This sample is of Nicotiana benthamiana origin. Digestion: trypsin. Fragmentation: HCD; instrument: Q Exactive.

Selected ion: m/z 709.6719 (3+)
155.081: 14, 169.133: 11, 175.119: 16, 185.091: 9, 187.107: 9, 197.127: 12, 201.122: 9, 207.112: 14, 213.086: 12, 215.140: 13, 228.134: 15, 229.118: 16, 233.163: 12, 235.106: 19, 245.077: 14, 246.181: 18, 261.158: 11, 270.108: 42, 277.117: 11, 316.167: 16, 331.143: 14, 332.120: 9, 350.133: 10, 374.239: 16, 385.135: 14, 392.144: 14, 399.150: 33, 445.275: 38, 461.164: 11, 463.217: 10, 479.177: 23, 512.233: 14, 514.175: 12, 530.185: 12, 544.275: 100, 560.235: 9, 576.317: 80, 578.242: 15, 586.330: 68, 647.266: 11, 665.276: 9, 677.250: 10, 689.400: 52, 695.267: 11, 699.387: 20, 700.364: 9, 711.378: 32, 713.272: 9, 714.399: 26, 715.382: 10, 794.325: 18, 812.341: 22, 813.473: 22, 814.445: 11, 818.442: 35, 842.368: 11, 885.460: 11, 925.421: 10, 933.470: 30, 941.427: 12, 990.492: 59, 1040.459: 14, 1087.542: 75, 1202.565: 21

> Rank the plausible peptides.
- VSFEDSFIDPGDEIMAQVK (prob. 99%)

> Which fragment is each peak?
544.275 y10^2
576.317 y5
1087.542 y10
990.492 y9
689.400 y6
270.108 int DPG
445.275 y4
818.442 y7
399.150 int PGDE
933.470 y8
479.177 int SFED
812.341 b7
1202.565 y11
235.106 int SF
794.325 b7-H2O
246.181 y2
229.118 int ID
316.167 b3-H2O
374.239 y3
228.134 int QV
578.242 b5
512.233 int PGDEI
155.081 int PG
207.112 int SF-CO
392.144 int FED
1040.459 b9
245.077 int ED
385.135 int DPGD
331.143 int MAQ
233.163 int FI-CO
213.086 int DP
647.266 b6-H2O
277.117 int FE
261.158 int FI
925.421 b8
463.217 b4
350.133 int DSF
185.091 int DP-CO
332.120 int DSF-H2O
665.276 b6
560.235 b5-H2O
201.122 int ID-CO
187.107 b2

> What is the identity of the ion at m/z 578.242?
Peak at m/z 578.242, assigned b5: the first 5 residues (VSFED), charge 1+.

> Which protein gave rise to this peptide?
Nucleolin isoform X1 (LOC107804749, A0A1S4B5E0, Nicotiana tabacum), residues 367 to 385.

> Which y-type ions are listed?
y2, y3, y4, y5, y6, y7, y8, y9, y10 and y11.